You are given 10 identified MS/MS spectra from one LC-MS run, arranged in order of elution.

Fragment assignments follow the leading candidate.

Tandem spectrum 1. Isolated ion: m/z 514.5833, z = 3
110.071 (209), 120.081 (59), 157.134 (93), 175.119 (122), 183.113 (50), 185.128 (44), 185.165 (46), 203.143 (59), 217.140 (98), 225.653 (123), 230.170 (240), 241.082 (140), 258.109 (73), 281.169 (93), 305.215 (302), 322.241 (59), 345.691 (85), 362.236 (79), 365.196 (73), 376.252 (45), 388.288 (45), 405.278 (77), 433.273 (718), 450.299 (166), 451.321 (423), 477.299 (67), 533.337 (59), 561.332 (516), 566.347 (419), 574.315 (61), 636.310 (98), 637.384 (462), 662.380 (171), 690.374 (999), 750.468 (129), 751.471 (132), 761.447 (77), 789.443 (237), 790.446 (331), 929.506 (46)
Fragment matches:
175.12,y1 +R
636.31,y6
362.24,b1 +[+304.2071]-G
574.32,b3 +PD
120.08,Imm-F
305.22,cleaved tag
Putative peptide: [+304.2071]-GPDNSMGFGAER 0.90
Further peaks fit a co-eluting peptide: [+304.2071]-QQEVIADK[+304.2071] [z=3] - y1 451.32, b2 561.33, y2 566.35, y3 637.38, b3 690.37, y4 750.47, b4 789.44

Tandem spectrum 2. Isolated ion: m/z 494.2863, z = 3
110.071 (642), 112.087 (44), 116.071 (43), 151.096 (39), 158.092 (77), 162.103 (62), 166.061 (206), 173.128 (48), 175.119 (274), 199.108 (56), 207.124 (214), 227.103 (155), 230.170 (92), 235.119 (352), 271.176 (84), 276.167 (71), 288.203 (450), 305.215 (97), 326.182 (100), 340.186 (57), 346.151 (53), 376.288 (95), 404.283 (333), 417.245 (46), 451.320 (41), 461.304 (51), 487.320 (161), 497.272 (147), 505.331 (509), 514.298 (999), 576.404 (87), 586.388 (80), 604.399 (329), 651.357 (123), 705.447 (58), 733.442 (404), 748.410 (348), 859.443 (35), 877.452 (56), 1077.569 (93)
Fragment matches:
175.12,y1 +R
288.20,y2 +L
417.25,y3 +E
514.30,y4 +P
651.36,y5 +H
326.18,y5++
748.41,y6 +P
877.45,y7 +E
1077.57,y9 +TV
404.28,b1 +[+304.2071]-V
505.33,b2 +T
604.40,b3 +V
733.44,b4 +E
158.09,y1-NH3
271.18,y2-NH3
497.27,y4-NH3
859.44,y7-H2O
487.32,b2-H2O
586.39,b3-H2O
376.29,a1
576.40,a3
705.45,a4
199.11,int. EP-CO
207.12,int. PH-CO
227.10,int. EP
235.12,int. PH
340.19,int. PEL
110.07,Imm-H
112.09,Imm-R-NH3
305.22,cleaved tag
Putative peptide: [+304.2071]-VTVEPHPELR 0.99

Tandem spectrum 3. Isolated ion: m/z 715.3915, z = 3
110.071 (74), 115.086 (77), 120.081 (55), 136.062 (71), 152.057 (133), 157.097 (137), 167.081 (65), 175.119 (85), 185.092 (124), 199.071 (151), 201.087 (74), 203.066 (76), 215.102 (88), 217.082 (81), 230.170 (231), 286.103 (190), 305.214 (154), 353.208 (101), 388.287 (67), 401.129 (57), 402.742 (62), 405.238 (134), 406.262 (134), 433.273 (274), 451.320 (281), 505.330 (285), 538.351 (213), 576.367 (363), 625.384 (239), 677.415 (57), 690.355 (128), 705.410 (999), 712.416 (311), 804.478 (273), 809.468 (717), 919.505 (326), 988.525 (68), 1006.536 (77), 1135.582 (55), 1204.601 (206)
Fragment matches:
451.32,y1 +K[+304.2071]
538.35,y2 +S
625.38,y3 +S
712.42,y4 +S
809.47,y5 +P
405.24,y5++
406.26,b1 +[+304.2071]-T
505.33,b2 +V
576.37,b3 +A
705.41,b4 +E
804.48,b5 +V
919.51,b6 +D
1006.54,b7 +S
1135.58,b8 +E
988.53,b7-H2O
1204.60,b9-H2O
677.42,a4
157.10,int. PS-CO
167.08,int. PS-H2O
185.09,int. PS
199.07,int. SE-H2O
201.09,int. AE
203.07,int. DS
215.10,int. VD
217.08,int. SE
305.21,cleaved tag
Putative peptide: [+304.2071]-TVAEVDSESLPSSSK[+304.2071] 0.99

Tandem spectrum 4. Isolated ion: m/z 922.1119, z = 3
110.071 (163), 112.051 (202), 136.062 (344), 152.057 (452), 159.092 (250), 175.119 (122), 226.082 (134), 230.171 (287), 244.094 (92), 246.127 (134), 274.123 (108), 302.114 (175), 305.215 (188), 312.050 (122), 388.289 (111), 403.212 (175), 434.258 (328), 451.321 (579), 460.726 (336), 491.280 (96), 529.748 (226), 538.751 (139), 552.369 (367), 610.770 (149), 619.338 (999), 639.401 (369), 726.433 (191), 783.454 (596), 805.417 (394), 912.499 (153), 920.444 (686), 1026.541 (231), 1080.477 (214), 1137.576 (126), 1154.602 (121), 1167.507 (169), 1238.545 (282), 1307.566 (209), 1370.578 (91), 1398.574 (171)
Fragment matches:
451.32,y1 +K[+304.2071]
552.37,y2 +T
639.40,y3 +S
726.43,y4 +S
783.45,y5 +G
912.50,y6 +E
1026.54,y7 +N
1154.60,y8 +Q
434.26,b1 +[+304.2071]-E
491.28,b2 +G
619.34,b3 +Q
805.42,b4 +W
920.44,b5 +D
1080.48,b6 +C[+57.0215]
1167.51,b7 +S
1238.55,b8 +A
1398.57,b9 +C[+57.0215]
1137.58,y8-NH3
1370.58,a9
226.08,int. NE-H2O
244.09,int. NE
246.13,int. C[+57.0215]L-CO
274.12,int. C[+57.0215]L
302.11,int. WD
159.09,Imm-W
305.22,cleaved tag
Putative peptide: [+304.2071]-EGQWDC[+57.0215]SAC[+57.0215]LVQNEGSSTK[+304.2071] 0.99

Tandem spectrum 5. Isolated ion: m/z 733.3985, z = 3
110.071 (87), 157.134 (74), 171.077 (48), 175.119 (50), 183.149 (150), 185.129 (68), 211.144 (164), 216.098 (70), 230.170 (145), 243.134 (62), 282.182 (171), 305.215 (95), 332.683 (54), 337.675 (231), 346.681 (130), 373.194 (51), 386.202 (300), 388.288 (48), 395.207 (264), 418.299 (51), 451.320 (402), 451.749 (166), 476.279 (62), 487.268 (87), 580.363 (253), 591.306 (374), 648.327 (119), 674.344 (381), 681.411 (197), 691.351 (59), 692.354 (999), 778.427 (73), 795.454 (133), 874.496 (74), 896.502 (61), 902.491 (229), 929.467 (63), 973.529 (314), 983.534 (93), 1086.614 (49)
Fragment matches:
451.32,y1 +K[+304.2071]
580.36,y2 +E
681.41,y3 +T
795.45,y4 +N
896.50,y5 +T
983.53,y6 +S
476.28,b2 +[+304.2071]-GN
591.31,b3 +D
692.35,b4 +T
902.49,b6 +PL
973.53,b7 +A
1086.61,b8 +L
778.43,y4-NH3
674.34,b4-H2O
874.50,a6
157.13,int. LA-CO
183.15,int. PL-CO
185.13,int. LA
211.14,int. PL
216.10,int. TN
243.13,int. LE
282.18,int. PLA
305.22,cleaved tag
Putative peptide: [+304.2071]-GNDTPLALESTNTEK[+304.2071] 0.99

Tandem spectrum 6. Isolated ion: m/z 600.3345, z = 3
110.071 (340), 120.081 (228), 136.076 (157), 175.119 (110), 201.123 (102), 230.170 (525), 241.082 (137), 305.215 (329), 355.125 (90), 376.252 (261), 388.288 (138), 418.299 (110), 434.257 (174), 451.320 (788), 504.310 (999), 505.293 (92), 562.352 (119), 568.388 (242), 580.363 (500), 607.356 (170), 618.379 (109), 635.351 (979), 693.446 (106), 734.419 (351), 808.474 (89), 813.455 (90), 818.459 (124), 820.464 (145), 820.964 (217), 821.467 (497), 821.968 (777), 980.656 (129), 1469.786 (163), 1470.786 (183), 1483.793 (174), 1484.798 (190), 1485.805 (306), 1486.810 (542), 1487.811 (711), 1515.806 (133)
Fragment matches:
451.32,y1 +K[+304.2071]
580.36,y2 +E
693.45,y3 +L
808.47,y4 +D
376.25,b1 +[+304.2071]-A
504.31,b2 +Q
635.35,b3 +M
734.42,b4 +V
562.35,y2-H2O
607.36,a3
305.22,cleaved tag
Putative peptide: [+304.2071]-AQMVQEDLEK[+304.2071] 0.99

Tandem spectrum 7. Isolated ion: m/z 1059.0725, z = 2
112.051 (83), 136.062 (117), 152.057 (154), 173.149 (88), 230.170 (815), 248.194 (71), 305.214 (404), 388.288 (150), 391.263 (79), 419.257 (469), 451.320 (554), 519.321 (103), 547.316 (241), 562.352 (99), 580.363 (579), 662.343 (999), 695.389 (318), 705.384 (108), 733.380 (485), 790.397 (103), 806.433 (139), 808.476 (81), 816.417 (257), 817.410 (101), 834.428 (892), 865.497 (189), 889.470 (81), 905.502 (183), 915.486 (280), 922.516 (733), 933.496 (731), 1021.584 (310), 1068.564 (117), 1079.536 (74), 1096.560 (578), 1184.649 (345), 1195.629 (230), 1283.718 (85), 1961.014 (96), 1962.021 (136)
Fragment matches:
451.32,y1 +K[+304.2071]
580.36,y2 +E
695.39,y3 +D
808.48,y4 +L
865.50,y5 +G
922.52,y6 +G
1021.58,y7 +V
1184.65,y8 +Y
1283.72,y9 +V
419.26,b1 +[+304.2071]-N
547.32,b2 +Q
662.34,b3 +D
733.38,b4 +A
834.43,b5 +T
933.50,b6 +V
1096.56,b7 +Y
1195.63,b8 +V
562.35,y2-H2O
816.42,b5-H2O
915.49,b6-H2O
1079.54,b7-NH3
391.26,a1
519.32,a2
705.38,a4
806.43,a5
905.50,a6
1068.56,a7
305.21,cleaved tag
Putative peptide: [+304.2071]-NQDATVYVGGLDEK[+304.2071] 0.99

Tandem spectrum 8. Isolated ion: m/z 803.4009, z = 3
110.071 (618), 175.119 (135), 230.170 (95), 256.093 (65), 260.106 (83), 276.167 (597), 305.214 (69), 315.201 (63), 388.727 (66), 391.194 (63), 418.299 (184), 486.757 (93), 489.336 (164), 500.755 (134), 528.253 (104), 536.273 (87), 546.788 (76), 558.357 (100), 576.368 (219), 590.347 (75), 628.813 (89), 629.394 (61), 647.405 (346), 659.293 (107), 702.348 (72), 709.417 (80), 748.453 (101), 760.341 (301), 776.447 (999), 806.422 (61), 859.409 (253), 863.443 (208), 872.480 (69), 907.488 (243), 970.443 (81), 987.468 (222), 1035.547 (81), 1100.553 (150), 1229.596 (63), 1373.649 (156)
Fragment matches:
175.12,y1 +R
276.17,y2 +T
391.19,y3 +D
528.25,y4 +H
659.29,y5 +M
760.34,y6 +T
859.41,y7 +V
987.47,y8 +Q
1100.55,y9 +L
1229.60,y10 +E
1373.65,y12 +GS
418.30,b1 +[+304.2071]-L
489.34,b2 +A
576.37,b3 +S
647.41,b4 +A
776.45,b5 +E
907.49,b6 +M
1035.55,b7 +Q
970.44,y8-NH3
558.36,b3-H2O
629.39,b4-H2O
748.45,a5
260.11,int. MQ
110.07,Imm-H
305.21,cleaved tag
Putative peptide: [+304.2071]-LASAEMQGSELQVTMHDTR 0.99
Further peaks fit a co-eluting peptide: [+304.2071]-GIDSEGHAANFVETEQIVHYNGSK[+304.2071] [z=4] - b3 590.35, y4 709.42, b5 806.42, b6 863.44, y5 872.48

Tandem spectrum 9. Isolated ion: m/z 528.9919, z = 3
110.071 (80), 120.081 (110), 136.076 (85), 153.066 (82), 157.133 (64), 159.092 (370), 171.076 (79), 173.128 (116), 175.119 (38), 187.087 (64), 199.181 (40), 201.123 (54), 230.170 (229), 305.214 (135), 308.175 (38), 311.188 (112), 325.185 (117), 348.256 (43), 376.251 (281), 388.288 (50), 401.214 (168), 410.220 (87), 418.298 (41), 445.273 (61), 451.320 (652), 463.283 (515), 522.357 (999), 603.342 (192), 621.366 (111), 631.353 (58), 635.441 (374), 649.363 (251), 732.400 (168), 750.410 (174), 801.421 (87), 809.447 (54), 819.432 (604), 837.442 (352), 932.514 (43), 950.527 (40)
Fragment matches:
451.32,y1 +K[+304.2071]
522.36,y2 +A
635.44,y3 +L
376.25,b1 +[+304.2071]-A
463.28,b2 +S
649.36,b3 +W
750.41,b4 +T
837.44,b5 +S
950.53,b6 +I
445.27,b2-H2O
631.35,b3-H2O
732.40,b4-H2O
819.43,b5-H2O
932.51,b6-H2O
348.26,a1
621.37,a3
809.45,a5
173.13,int. SI-CO
201.12,int. SI
159.09,Imm-W
305.21,cleaved tag
Putative peptide: [+304.2071]-ASWTSILAK[+304.2071] 0.99

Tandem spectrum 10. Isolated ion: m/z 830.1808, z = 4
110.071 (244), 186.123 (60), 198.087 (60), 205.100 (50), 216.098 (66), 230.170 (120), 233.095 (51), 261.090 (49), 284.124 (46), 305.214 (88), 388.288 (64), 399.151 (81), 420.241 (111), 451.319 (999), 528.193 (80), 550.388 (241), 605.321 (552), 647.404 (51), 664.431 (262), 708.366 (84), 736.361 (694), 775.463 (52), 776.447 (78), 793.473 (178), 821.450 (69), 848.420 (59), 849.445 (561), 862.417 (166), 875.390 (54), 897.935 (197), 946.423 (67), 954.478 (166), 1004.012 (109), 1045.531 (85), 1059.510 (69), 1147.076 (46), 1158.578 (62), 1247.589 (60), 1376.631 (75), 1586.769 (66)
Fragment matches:
451.32,y1 +K[+304.2071]
550.39,y2 +V
664.43,y3 +N
793.47,y4 +E
420.24,b1 +[+304.2071]-D
605.32,b3 +GQ
736.36,b4 +M
849.45,b5 +L
1247.59,b9
1376.63,b10 +E
1586.77,b12 +PL
862.42,b13++ +H
897.94,b14++ +A
954.48,b15++ +L
1004.01,b16++ +V
1147.08,b19++ +TAN
647.40,y3-NH3
775.46,y4-H2O
776.45,y4-NH3
1045.53,b17-H2O++
708.37,a4
821.45,a5
198.09,int. NT-H2O
205.10,int. TM-CO
216.10,int. NT
233.10,int. TM
261.09,int. ME
284.12,int. PGE
399.15,int. PGED
528.19,int. PGEDE
110.07,Imm-H
305.21,cleaved tag
Putative peptide: [+304.2071]-DGQMLPGEDEPLHALVTANTMENVK[+304.2071] 0.99

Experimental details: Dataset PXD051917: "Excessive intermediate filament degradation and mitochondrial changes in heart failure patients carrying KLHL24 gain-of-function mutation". Sample origin: Homo sapiens. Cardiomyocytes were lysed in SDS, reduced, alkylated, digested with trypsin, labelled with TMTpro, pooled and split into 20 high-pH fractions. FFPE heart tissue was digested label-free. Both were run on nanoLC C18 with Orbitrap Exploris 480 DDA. Proteins were proteolysed with trypsin. Spectra were recorded on Orbitrap Exploris 480 using HCD fragmentation.